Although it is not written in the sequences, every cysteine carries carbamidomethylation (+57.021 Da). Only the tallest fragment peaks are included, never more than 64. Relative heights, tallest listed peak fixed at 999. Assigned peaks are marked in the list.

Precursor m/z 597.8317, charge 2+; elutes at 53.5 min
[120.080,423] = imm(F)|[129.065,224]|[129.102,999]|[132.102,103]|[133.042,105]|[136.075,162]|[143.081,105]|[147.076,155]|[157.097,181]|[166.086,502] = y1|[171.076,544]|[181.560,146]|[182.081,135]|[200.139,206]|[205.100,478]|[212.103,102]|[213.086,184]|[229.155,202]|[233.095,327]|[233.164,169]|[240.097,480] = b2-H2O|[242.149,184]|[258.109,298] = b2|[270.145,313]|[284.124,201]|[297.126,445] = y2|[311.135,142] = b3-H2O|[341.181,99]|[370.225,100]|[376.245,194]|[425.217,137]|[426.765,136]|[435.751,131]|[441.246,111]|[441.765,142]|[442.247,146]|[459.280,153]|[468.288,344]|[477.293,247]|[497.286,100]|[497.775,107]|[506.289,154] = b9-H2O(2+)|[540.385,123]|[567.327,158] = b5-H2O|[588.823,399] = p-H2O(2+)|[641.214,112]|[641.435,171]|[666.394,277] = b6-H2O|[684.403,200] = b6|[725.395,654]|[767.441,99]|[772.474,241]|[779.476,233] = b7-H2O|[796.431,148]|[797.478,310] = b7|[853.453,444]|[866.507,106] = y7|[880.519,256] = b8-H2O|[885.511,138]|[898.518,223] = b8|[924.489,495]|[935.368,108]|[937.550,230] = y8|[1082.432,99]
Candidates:
1. EQAKKVITMF	99%
Error: +0.9 ppm
Matched intensity: 32%
Cleavages seen: 6 of 9
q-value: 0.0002
Protein match: X-ray repair cross-complementing protein 5 (XRCC5, P13010)
Organism: Homo sapiens

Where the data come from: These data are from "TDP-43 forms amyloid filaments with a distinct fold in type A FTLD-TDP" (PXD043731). Material from Homo sapiens was analysed. Digestion of the proteins employed chymotrypsin. Spectra were recorded on Orbitrap Eclipse using HCD fragmentation.